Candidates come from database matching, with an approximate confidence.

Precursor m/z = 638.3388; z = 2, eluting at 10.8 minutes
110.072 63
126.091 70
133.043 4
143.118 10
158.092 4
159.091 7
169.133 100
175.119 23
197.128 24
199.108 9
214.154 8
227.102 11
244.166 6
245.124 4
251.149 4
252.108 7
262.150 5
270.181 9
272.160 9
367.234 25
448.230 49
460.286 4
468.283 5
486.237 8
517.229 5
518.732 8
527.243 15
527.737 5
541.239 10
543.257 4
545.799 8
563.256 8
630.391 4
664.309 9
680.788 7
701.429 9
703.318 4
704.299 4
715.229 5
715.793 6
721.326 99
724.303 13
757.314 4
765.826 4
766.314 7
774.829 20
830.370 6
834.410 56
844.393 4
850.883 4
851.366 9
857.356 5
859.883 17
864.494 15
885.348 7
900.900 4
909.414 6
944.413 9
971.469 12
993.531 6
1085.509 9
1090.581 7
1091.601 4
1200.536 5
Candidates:
1) ANPEYAK[+42.0106]SVVR, probability 90%
Mods: acetylation on K7; Calculated mass: 1274.6619 Da; Precursor mass error: +0.9 ppm; Bonds covered: 7 of 10; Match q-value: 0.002; From protein: (R)-citramalate synthase (cimA, O86511); Measured neutral mass: 1274.663 Da; Residues the ladder does not order: A1-N2, S8-V10
Annotation: Imm-K(ac)-NH3 = 126.091 | Imm-K(ac) = 143.118 | a(2) = 158.092 | y(1) = 175.119 | y(4) = 460.286 | y(9)++ = 545.799 | y(5) = 630.391 | y(6) = 701.429 | y(7) = 864.494 | y(8) = 993.531 | y(9) = 1090.581

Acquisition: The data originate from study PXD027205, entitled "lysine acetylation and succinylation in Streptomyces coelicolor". The biological source of the sample is Streptomyces coelicolor. Recorded for this sample: strain: M145; material: mycelium cells; medium: TSB with 50 mM glucose; time: log phase, 2 days. Enzyme used for proteolysis: trypsin. Fragmentation was carried out by HCD, with Q Exactive HF-X as the instrument.